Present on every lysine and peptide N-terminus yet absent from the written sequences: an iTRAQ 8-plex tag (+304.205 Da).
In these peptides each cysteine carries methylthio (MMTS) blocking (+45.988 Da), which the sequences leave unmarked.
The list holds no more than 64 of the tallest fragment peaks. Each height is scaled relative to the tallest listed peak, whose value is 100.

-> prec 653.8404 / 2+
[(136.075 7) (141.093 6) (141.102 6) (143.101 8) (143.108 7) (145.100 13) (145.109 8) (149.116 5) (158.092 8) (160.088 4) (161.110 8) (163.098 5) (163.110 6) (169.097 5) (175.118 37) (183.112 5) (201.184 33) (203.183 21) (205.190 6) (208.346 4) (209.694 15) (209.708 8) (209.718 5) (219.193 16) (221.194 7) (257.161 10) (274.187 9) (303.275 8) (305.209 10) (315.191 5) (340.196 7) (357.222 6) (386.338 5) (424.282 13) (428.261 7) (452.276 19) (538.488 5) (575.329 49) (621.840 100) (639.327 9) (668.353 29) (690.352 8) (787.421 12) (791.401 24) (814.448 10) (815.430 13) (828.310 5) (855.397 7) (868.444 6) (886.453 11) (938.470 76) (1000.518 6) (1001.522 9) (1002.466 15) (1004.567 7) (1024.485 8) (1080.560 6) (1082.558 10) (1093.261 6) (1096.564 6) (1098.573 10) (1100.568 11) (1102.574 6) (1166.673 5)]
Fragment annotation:
621.840: prec-CH4SO^2
575.329: y5-CH4SO
175.118: y1
668.353: b3
791.401: y7-CH4SO
452.276: b1
815.430: b4
424.282: a1
886.453: b5
257.161: y2-NH3
305.209: cleaved tag
274.187: y2
639.327: y5
690.352: y6-CH4SO
158.092: y1-NH3
855.397: y7
428.261: y4-CH4SO
357.222: y3-CH4SO
868.444: b5-H2O
First choice: FTDFAM[Oxidation]VR, almost certain, 99%
Theoretical neutral mass: 1305.6694 Da
Share of listed intensity explained: 46%
Cleavages seen: 6 of 7
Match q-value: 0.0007
Measured neutral mass: 1305.666 Da

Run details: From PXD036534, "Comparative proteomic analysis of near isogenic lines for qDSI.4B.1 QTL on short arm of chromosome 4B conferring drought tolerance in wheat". Taxon: Triticum aestivum. Sample conditions: strain: near-isogenic line pair qDSI.4B.1-8; material: flag leaf; time: 7 days after anthesis; fraction: 8. The protease here was trypsin. Source instrument: Q Exactive HF.